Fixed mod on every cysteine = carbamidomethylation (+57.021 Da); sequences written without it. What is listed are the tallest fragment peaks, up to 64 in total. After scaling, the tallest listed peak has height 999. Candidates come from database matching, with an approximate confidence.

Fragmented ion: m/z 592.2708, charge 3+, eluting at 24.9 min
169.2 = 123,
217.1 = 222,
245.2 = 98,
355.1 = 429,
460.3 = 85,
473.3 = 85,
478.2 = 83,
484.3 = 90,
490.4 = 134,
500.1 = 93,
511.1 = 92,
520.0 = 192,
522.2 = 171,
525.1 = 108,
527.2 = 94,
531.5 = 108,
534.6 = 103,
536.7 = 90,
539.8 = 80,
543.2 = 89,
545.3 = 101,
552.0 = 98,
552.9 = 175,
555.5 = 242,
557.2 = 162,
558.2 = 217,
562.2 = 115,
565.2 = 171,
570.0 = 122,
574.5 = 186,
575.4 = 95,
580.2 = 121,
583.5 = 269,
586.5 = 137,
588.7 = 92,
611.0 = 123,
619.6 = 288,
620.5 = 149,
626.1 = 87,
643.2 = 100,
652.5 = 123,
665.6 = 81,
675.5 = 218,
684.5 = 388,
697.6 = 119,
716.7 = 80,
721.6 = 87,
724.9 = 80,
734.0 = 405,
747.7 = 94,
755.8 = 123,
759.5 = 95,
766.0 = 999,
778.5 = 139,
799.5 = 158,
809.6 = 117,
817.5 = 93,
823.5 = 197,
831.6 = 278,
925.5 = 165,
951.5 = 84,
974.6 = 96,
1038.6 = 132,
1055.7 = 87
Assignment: LMYEEASKDM[Oxidation]TGEVR
Match confidence: very strong
Modified residues: oxidation on M10
Formula: C73H119N19O28S2
Calculated monoisotopic mass: 1773.7913 Da
Precursor mass error: -0.4 ppm
Intensity explained: 35%
Cleavages seen: 9 of 14
Precursor neutral mass: 1773.791 Da
Order not fixed by the main ion series: M10-T11, G12-R15
Annotated peaks: a2 = 217.1, b2 = 245.2, y6^2 = 355.1, y4 = 460.3, y9^2 = 520.0, y10^2 = 555.5, precursor-18^3 = 586.5, y12^2 = 684.5, y13^2 = 766.0, y7 = 823.5, y14^2 = 831.6, y8 = 951.5, y9 = 1038.6

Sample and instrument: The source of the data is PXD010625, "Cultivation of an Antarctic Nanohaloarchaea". Sample conditions: run type: fraction series; organism: Candidatus Nanohaloarchaeum antarcticus with Halorubrum lacusprofundi (enrichment co-culture); material: cells (whole cell protein extract); extract: SDS-PAGE gel slice, in-gel trypsin digest; fraction: gel slice 95-175 kDa. Digestion of the proteins employed trypsin. Run on Orbitrap Fusion Lumos. Expect fragment mass errors of up to 0.5 m/z.